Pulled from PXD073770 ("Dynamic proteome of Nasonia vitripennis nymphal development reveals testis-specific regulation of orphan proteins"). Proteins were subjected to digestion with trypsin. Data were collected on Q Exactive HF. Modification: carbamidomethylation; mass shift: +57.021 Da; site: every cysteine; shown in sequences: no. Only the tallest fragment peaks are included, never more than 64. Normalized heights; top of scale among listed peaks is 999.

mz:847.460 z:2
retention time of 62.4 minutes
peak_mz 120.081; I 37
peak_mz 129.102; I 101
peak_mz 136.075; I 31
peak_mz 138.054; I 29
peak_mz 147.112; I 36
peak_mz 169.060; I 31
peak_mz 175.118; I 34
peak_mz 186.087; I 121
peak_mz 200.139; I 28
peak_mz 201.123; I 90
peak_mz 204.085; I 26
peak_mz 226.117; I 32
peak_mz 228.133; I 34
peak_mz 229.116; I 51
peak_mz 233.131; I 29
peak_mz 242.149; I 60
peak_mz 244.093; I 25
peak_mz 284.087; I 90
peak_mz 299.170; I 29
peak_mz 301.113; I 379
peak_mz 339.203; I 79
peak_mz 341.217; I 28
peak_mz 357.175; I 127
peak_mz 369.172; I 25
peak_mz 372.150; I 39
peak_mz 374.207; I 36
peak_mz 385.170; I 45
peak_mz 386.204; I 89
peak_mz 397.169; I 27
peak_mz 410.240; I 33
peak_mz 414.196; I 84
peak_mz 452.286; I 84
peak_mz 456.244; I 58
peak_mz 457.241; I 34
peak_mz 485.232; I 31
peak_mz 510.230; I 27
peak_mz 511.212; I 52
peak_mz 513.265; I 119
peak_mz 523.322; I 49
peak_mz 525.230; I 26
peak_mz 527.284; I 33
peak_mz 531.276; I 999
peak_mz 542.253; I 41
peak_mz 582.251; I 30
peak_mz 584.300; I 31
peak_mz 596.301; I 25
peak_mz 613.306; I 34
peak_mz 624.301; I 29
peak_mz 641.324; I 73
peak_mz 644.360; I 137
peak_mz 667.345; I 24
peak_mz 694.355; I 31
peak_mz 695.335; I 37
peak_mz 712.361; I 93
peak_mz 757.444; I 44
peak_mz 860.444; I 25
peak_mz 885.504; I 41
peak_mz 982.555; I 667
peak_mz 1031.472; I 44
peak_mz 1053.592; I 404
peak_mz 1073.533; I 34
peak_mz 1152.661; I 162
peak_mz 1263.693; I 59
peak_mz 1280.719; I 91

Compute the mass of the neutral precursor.
1692.905 Da, where the mass equals 2 times (m/z − 1.00728).

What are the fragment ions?
m/z 147.112: y1+
m/z 531.276: y5+
m/z 644.360: y6+
m/z 757.444: y7+
m/z 885.504: y9+
m/z 982.555: y10+
m/z 1053.592: y11+
m/z 1152.661: y12+
m/z 1280.719: y13+
m/z 186.087: b2+
m/z 301.113: b3+
m/z 414.196: b4+
m/z 542.253: b5+
m/z 641.324: b6+
m/z 712.361: b7+
m/z 129.102: y1-H2O+
m/z 513.265: y5-H2O+
m/z 1263.693: y13-NH3+
m/z 169.060: b2-NH3+
m/z 284.087: b3-NH3+
m/z 397.169: b4-NH3+
m/z 525.230: b5-NH3+
m/z 624.301: b6-NH3+
m/z 694.355: b7-H2O+
m/z 695.335: b7-NH3+
m/z 386.204: a4+
m/z 200.139: int(QV-CO)
m/z 201.123: int(DI-CO)
m/z 226.117: int(APG)
m/z 228.133: int(QV)
m/z 229.116: int(DI)
m/z 242.149: int(IQ)
m/z 244.093: int(QD)
m/z 299.170: int(QVA)
m/z 339.203: int(PGAI)
m/z 341.217: int(IQV)
m/z 357.175: int(QDI)
m/z 385.170: int(PGTE)
m/z 452.286: int(PGAII)
m/z 456.244: int(DIQV)
m/z 485.232: int(QDIQ)

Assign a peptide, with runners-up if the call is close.
GQDIQVAPGAIIPGTEK
Match confidence: very strong

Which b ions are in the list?
b2, b3, b4, b5, b6 and b7.

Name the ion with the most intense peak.
m/z 531.276: y5+, the last 5 residues (PGTEK), charge 1+.